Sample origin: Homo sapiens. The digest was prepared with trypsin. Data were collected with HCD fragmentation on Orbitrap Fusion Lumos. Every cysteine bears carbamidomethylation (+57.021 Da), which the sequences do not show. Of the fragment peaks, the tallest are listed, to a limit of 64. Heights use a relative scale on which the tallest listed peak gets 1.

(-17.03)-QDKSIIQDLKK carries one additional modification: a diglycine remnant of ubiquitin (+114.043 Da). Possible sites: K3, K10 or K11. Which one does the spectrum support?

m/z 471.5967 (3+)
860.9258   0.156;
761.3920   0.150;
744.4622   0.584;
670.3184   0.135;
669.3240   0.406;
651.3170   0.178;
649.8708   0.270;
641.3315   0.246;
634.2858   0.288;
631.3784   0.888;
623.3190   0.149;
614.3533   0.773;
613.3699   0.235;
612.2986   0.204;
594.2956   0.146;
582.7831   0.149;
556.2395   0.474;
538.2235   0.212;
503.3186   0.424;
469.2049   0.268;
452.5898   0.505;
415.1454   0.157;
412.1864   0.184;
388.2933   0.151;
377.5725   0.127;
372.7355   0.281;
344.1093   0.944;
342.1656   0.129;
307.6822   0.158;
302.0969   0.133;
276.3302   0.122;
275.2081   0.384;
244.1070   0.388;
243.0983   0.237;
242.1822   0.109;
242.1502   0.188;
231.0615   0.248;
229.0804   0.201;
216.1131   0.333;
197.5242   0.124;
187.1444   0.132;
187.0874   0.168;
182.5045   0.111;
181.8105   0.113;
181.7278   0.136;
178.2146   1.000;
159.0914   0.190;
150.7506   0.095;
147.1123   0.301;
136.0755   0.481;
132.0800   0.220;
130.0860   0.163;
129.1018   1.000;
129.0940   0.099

For b4 at 556.2395, y5 at 631.3784 and y6 at 744.4622, K3 gives a match and placement on K10 gives none. Fits K3, not K11: b4 at 556.2395, y5 at 631.3784 and y6 at 744.4622. The modification lies on K3, hence (-17.03)-QDK(+114.04)SIIQDLKK.

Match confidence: high, 99%
Matched peaks: 129.1018 = y1-H2O | 130.0860 = y1-NH3 | 147.1123 = y1 | 275.2081 = y2 | 307.6822 = y5-NH3 2+ | 372.7355 = y6 2+ | 388.2933 = y3 | 469.2049 = b3 | 503.3186 = y4 | 538.2235 = b4-H2O | 556.2395 = b4 | 613.3699 = y5-H2O | 614.3533 = y5-NH3 | 631.3784 = y5 | 651.3170 = b5-H2O | 669.3240 = b5 | 744.4622 = y6